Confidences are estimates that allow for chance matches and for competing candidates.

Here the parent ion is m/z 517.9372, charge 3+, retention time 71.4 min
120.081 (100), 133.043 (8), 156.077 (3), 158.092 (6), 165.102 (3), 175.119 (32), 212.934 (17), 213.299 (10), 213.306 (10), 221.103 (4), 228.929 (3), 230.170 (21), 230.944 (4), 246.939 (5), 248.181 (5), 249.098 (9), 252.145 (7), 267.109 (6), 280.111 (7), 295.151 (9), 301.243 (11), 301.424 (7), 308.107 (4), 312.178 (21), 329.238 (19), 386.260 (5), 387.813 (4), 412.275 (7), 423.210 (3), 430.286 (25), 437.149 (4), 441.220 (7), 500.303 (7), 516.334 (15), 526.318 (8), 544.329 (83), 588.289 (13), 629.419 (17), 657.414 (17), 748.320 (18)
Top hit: (tmt)-VTNLFC(cam)FEHR
Match confidence: 99%
Modified residues: a TMT 6/10/11-plex tag on the N-terminus and carbamidomethylation on C6; Precursor mass error: +2.0 ppm; Explained intensity: 83%; Bond coverage: 9 of 9; Residues whose order the peaks leave open: none
Assignments:
y(1)	175.119
y(2)	312.178
y(3)	441.220
y(4)	588.289
y(5)	748.320
b(1)	329.238
b(2)	430.286
b(3)	544.329
b(4)	657.414
y(1)-NH3	158.092
y(2)-NH3	295.151
y(3)-H2O	423.210
b(2)-H2O	412.275
b(3)-H2O	526.318
a(1)	301.243
a(3)	516.334
a(4)	629.419
internal EH-H2O	249.098
internal EH	267.109
internal FC(cam)-CO	280.111
internal FC(cam)	308.107
internal C(cam)FE	437.149
immonium F	120.081
immonium C(cam)	133.043
intact tag	230.170

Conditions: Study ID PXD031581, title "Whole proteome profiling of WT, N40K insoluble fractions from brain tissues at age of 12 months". Sample species: Mus musculus. Hippocampus extracted with RIPA; insoluble pellet in 8 M urea/2% SDS, in-gel digestion, TMT labeling, basic pH RP-HPLC into 80 fractions, 2.5 h C18 nanoLC gradient, Q Exactive HF data-dependent MS/MS. Sample conditions: run type: fraction series; material: hippocampus; time: 12 months of age; extract: RIPA-insoluble fraction (8 M urea, 2% SDS); tmt mix: wild type and N40K transgenic; fraction: 30. Enzyme: trypsin. Instrument: Q Exactive HF, HCD.